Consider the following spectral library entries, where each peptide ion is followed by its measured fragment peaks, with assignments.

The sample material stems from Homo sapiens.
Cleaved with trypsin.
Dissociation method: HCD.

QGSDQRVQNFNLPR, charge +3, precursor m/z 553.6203
110.072 114
115.088 92
120.082 430 immonium F
129.103 740
130.088 100
136.077 597
140.083 306
143.119 834
147.114 141
158.093 142 a2
168.078 350 b2-H2O
169.062 142 b2-NH3
171.114 109
175.120 438 y1
216.135 193
225.100 148
239.151 87
255.111 294 b3-H2O
255.147 584 y2-NH3
257.161 113
258.146 215
262.120 174 int NF
268.143 144
272.173 583 y2
275.173 93
285.168 120 int QR
298.152 113
370.138 999 b4-H2O
384.238 112 int QRV
385.259 370 y3
388.258 92
482.276 187 y4-NH3
499.302 868 y4
512.299 107 int QRVQ
522.318 165
535.330 102
555.808 163
572.331 89 y9++
576.289 130
608.353 95
626.345 113
627.843 158 y10-NH3++
628.353 123
636.356 606 y10++
637.266 150
646.371 457 y5
655.284 475 b6-NH3
656.271 121
723.360 124
726.360 150
743.387 179 y6-NH3
754.352 238 b7-NH3
760.415 576 y6
762.445 95
836.444 116
870.433 91
871.448 179 y7-NH3
882.409 105 b8-NH3
887.450 95
888.473 214 y7
964.513 96
987.541 148 y8
996.458 177 b9-NH3
1110.613 274
How sure: very strong, 99%